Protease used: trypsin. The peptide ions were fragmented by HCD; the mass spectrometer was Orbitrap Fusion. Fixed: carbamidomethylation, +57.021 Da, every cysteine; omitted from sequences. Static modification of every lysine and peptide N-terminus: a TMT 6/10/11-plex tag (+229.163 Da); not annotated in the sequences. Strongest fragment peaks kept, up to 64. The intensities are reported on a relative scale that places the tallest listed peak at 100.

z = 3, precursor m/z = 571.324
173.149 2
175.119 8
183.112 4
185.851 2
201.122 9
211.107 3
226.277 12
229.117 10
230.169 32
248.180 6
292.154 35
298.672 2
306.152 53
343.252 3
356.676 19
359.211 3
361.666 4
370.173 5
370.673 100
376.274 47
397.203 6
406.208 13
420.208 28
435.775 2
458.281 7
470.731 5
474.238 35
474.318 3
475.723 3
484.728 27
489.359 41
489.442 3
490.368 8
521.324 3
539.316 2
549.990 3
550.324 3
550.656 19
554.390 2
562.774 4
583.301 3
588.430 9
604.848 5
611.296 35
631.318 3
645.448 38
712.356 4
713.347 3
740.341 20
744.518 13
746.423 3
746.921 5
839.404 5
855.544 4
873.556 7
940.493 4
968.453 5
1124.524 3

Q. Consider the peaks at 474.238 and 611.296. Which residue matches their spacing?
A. The step is 137.058; histidine (H) has residue mass 137.059 and matches it.

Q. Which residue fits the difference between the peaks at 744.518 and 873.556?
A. With a residue mass of 129.043, glutamate (E) matches the gap of 129.038.

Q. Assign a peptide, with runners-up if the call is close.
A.
1. EDHEVEVGVLK, very high, 99%

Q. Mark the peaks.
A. 370.673 = b4++, 306.152 = b3++, 376.274 = y1, 489.359 = y2, 645.448 = y4, 474.238 = b2, 611.296 = b3, 230.169 = whole tag, 420.208 = b5++, 484.728 = b6++, 740.341 = b4, 744.518 = y5, 229.117 = int. EV, 588.430 = y3, 201.122 = int. EV-CO, 873.556 = y6, 968.453 = b6, 839.404 = b5, 361.666 = b4-H2O++, 855.544 = y6-H2O, 562.774 = b8++, 211.107 = int. EV-H2O, 359.211 = b1, 583.301 = a3, 475.723 = b6-H2O++

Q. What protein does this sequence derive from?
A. Protein ELYS (AHCTF1, Q8WYP5), residues 1488 to 1498.

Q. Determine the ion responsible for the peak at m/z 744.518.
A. It is y5 at m/z 744.518: the last 5 residues (VGVLK), charge 1+.

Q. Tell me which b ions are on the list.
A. b1, b2, b3, b4, b5, b6 and b8.